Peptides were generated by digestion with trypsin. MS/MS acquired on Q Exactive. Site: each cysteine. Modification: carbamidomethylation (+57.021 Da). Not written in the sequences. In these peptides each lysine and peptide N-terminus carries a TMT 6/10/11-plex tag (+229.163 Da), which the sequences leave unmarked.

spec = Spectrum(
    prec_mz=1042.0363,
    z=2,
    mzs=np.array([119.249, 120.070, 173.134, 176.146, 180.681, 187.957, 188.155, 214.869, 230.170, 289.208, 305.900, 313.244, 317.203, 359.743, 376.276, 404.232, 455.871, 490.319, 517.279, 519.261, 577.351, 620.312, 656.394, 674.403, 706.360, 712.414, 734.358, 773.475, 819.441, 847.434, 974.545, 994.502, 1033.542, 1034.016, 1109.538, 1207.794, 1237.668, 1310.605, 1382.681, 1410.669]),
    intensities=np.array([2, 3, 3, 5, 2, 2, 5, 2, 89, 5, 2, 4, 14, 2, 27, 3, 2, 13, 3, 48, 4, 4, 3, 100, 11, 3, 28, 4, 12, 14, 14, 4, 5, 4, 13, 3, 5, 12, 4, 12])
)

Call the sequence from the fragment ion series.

Precursor m/z 1042.0363 at 2+ works out to 2082.058 Da neutral mass.

y ions read from the C-terminal end; the starting point is water plus a proton (19.018):
y1 376.276: +357.258 = K(+229.16)
y2 490.319: +114.043 = N
y3 577.351: +87.032 = S
y4 674.403: +97.052 = P
y5 773.475: +99.072 = V
y7 974.545: +201.070 = maybe N + S; order not shown
Gap between the last y ion and the whole peptide (MH+): 1108.52 = a gap, not read here

b ladder, starting at 1.007 for a proton, read from the N-terminus:
b1 317.203: +316.196 = S with the terminal +229.16
b2 404.232: +87.029 = S
b3 519.261: +115.029 = D
b4 620.312: +101.051 = T
b5 734.358: +114.046 = N
b6 847.434: +113.076 = L/I
b7 994.502: +147.068 = F
b8 1109.538: +115.036 = D
b10 1310.605: +201.067 = maybe N + S; order not shown

From these steps alone: SSDTNLFD[201.067]VPSNK. L is written for L/I.

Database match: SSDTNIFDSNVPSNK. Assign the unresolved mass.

The gap of 201.067 is SN, calculated 201.075.
The peptide's calculated mass is 2082.064 Da.

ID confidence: 99%
What each peak is: {"376.276": "y(1) +K", "490.319": "y(2) +N", "577.351": "y(3) +S", "674.403": "y(4) +P", "773.475": "y(5) +V", "974.545": "y(7) +SN", "317.203": "b(1) +S", "404.232": "b(2) +S", "519.261": "b(3) +D", "620.312": "b(4) +T", "734.358": "b(5) +N", "847.434": "b(6) +I", "994.502": "b(7) +F", "1109.538": "b(8) +D", "1310.605": "b(10) +SN", "656.394": "y(4)-H2O", "289.208": "a(1)", "706.360": "a(5)", "819.441": "a(6)", "230.170": "cleaved tag"}